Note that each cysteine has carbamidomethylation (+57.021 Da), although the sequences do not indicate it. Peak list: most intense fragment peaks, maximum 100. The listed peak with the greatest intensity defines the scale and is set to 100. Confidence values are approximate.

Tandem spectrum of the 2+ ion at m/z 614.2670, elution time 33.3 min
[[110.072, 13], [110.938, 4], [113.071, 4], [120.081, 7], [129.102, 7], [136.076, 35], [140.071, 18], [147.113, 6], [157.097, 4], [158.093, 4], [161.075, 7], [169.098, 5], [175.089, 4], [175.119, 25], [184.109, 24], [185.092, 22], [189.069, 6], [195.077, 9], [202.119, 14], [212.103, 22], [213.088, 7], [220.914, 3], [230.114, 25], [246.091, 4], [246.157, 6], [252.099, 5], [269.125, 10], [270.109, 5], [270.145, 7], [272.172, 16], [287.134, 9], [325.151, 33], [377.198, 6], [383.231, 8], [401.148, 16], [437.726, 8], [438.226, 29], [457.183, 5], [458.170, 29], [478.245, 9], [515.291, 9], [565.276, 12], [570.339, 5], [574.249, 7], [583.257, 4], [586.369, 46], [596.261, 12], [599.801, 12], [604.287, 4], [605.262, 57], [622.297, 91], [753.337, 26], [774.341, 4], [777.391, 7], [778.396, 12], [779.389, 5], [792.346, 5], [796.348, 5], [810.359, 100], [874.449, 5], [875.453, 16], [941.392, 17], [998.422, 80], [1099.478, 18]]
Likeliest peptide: QTGMGMGSTMAR 99%
PTMs: none; Calculated mass: 1226.5206 Da; Precursor error: -0.9 ppm; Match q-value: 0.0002; Protein: Solute carrier family 22 member 6 (SLC22A6, Q4U2R8); Position in protein: 455-466; Organism: Homo sapiens; Stretches of unproven order: none
Ion assignments:
810.359 y8
622.297 y6
998.422 y10
605.262 parent-18(2+)
458.170 b5-17
753.337 y7
230.114 b2
175.119 y1
212.103 b2-18
1099.478 y11
941.392 y9
401.148 b4-17
202.119 a2
565.276 y5
269.125 b3-18
287.134 b3
478.245 y4
161.075 int(GM-28)
213.088 b2-17
377.198 y3
246.157 y2
189.069 int(GM)
792.346 y8-18
457.183 b5-18
270.109 b3-17
158.093 y1-17
246.091 int(GMG)
604.287 y6-18

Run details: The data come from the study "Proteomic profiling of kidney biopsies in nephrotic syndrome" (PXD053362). Sample organism: Homo sapiens. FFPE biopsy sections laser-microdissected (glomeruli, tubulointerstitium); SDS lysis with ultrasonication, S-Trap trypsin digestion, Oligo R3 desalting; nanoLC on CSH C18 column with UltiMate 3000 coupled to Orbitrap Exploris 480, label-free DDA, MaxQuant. The sample: material: laser-microdissected kidney biopsy tissue (FFPE); clinical group: idiopathic nephrotic syndrome. Proteins were cut into peptides with trypsin. Fragmentation by HCD; spectra measured on Orbitrap Exploris 480.